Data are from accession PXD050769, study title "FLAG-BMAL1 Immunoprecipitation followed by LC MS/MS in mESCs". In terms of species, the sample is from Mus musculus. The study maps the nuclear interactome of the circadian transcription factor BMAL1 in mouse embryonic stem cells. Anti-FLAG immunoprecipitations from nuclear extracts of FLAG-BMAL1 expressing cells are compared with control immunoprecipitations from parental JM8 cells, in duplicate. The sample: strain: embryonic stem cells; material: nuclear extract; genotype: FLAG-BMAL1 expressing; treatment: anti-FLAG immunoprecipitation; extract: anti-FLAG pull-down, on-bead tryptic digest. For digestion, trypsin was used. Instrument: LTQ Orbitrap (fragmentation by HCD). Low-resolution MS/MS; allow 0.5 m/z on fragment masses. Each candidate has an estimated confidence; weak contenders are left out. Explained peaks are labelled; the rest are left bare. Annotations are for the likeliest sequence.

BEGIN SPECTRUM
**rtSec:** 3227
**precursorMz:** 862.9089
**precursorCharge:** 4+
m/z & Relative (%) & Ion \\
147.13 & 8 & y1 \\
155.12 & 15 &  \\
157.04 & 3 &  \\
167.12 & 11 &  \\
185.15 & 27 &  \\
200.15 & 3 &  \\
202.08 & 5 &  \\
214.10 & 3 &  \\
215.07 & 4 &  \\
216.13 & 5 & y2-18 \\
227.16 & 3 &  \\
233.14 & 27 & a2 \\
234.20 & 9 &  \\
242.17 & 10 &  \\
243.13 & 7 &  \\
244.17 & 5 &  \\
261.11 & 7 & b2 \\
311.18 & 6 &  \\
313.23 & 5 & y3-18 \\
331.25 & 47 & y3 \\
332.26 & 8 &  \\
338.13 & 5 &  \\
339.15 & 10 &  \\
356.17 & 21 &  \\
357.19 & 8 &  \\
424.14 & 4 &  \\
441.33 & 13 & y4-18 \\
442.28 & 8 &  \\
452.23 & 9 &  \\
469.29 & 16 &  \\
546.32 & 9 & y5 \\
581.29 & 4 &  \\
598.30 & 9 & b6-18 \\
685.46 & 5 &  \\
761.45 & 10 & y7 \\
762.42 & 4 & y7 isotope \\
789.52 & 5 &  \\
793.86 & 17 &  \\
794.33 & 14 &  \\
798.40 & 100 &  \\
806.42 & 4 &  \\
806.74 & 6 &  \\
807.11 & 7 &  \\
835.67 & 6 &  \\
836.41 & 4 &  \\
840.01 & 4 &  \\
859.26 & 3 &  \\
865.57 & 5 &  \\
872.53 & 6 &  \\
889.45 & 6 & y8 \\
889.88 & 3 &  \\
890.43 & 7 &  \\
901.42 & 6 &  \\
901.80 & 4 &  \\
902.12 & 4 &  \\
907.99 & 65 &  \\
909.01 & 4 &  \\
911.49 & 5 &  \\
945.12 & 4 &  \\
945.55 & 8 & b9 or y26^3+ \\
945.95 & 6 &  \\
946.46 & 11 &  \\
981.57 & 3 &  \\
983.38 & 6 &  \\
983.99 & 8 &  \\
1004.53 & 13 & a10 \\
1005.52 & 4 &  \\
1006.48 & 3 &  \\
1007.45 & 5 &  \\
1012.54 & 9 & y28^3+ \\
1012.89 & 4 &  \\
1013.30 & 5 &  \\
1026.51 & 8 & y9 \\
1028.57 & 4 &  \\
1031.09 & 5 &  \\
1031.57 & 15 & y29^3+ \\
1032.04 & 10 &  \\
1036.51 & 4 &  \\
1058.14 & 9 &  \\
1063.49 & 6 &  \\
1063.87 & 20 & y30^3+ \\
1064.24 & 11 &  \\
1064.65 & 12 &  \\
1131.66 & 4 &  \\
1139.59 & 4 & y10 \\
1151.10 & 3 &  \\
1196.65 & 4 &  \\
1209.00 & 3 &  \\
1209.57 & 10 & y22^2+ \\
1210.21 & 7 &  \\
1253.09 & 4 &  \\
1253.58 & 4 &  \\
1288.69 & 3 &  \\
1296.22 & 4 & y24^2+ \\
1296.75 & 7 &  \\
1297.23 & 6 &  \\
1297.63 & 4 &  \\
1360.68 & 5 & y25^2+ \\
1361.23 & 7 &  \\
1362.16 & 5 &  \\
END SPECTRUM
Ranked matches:
1. EMPGSNIESSPEVEERPAVLSALDQSQSQPSK, carrying a sodium ion in place of a proton (+21.982 Da) at an undetermined site - 90%
Protein: Serine/arginine repetitive matrix protein 2 (Srrm2, Q8BTI8)
Position in protein: 1221-1252
Species: Mus musculus
Neutral mass: 3447.606 Da